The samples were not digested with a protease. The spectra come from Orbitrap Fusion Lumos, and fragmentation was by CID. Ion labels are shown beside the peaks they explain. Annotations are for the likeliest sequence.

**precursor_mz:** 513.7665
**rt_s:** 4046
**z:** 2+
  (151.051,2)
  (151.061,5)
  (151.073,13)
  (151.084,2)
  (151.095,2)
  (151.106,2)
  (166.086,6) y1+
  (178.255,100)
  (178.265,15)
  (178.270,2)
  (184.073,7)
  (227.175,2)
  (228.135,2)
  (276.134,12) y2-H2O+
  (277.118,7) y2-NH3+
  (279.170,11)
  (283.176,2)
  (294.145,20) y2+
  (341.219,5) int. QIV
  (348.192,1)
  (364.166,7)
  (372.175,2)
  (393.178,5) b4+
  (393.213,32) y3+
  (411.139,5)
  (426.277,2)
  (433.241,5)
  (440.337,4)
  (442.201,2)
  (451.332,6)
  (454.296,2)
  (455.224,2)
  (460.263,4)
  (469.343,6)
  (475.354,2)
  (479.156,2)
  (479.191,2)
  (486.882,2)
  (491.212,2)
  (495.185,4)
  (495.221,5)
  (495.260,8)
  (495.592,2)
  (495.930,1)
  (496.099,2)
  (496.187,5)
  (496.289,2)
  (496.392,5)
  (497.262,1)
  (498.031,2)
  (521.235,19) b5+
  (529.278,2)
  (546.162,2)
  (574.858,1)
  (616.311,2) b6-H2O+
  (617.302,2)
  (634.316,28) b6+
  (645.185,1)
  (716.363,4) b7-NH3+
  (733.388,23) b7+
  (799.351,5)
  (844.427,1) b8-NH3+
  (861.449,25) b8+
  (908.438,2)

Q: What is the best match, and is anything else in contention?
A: SAYAQIVQF
Certainty: very high

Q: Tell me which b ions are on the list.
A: b4, b5, b6, b7 and b8.

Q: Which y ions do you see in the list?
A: y1, y2 and y3.

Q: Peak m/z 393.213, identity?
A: m/z 393.213 is identified as y3+, representing the last 3 residues (VQF), charge 1+.